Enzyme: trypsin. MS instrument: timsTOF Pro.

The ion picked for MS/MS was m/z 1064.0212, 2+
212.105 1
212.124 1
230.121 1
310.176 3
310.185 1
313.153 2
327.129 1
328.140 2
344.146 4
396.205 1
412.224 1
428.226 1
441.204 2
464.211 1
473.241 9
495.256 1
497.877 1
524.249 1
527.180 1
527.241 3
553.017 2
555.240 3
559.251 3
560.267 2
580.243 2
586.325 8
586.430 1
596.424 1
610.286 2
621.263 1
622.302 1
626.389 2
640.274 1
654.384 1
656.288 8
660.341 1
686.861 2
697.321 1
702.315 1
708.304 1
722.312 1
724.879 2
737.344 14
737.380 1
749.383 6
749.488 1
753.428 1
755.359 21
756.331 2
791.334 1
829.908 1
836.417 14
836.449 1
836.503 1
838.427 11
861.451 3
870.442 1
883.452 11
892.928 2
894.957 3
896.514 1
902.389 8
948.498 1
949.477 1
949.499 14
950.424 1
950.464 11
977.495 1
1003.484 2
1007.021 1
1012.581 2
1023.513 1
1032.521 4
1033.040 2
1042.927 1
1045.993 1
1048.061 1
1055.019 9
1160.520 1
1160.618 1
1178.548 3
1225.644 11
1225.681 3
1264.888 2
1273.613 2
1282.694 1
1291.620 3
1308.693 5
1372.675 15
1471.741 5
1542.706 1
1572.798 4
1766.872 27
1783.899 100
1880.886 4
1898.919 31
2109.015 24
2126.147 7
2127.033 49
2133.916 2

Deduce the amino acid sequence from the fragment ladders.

For the precursor at m/z 1064.0212 in charge state 2+, the neutral mass is 2126.028 Da.

From a start of water plus a proton (19.018), the y ions read from the C-terminal end:
y2 310.176: +291.158 = a mass that would fit K + Y
y3 473.241: +163.065 = Y
y4 586.325: +113.084 = L/I
y5 749.383: +163.058 = Y
y6 836.417: +87.034 = S
y7 949.499: +113.082 = L/I
y9 1225.644: +276.145 = a mass that would fit L/I + Y
y10 1372.675: +147.031 = M(+15.99)
y11 1471.741: +99.066 = V
y12 1572.798: +101.057 = T
y14 1783.899: +211.101 = a mass that would fit N + P
y15 1898.919: +115.020 = D
Spacing between the final y ion and MH+: 228.12 = a mass that would fit D + L/I, or E + V

b ions, from the N-terminus, starting at a proton (1.007):
b? 344.146: +343.139 = residues not identified by this step
b? 441.204: +97.058 = P
b? 555.240: +114.036 = N
b? 656.288: +101.048 = T
b? 755.359: +99.071 = V
b? 902.389: +147.030 = M(+15.99)
b? 1178.548: +276.159 = a mass that would fit L/I + Y
b? 1291.620: +113.072 = L/I

So far the sequence reads (228.12 Da)DPNTVM[Oxidation](276.159 Da)LSYLY(291.158 Da), with masses in place of the unread parts. Any L could be I.

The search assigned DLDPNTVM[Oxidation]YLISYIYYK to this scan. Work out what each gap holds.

228.12 Da is DL, whose residues add up to 228.111.
276.159 Da is YL, whose residues add up to 276.147.
291.158 Da is YK, whose residues add up to 291.158.
Total: 2126.028 Da calculated, 2126.028 Da from the precursor.

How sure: very strong
Peaks accounted for:
310.176: y_2
473.241: y_3
586.325: y_4
749.383: y_5
836.417: y_6
949.499: y_7
1225.644: y_9
1372.675: y_10
1471.741: y_11
1572.798: y_12
1783.899: y_14
1898.919: y_15
344.146: b_3
441.204: b_4
555.240: b_5
656.288: b_6
755.359: b_7
902.389: b_8
1178.548: b_10
1291.620: b_11
1308.693: y_10-CH4SO
1766.872: y_14-NH3
883.452: y_14-H2O(2+)
1880.886: y_15-H2O
737.344: b_7-H2O
1160.520: b_10-H2O
1273.613: b_11-H2O
527.241: a_5
1055.019: precursor-H2O(2+)
2127.033: precursor
313.153: int PNT
327.129: int DPN
559.251: int PNTVM[Oxidation]
722.312: int PNTVM[Oxidation]Y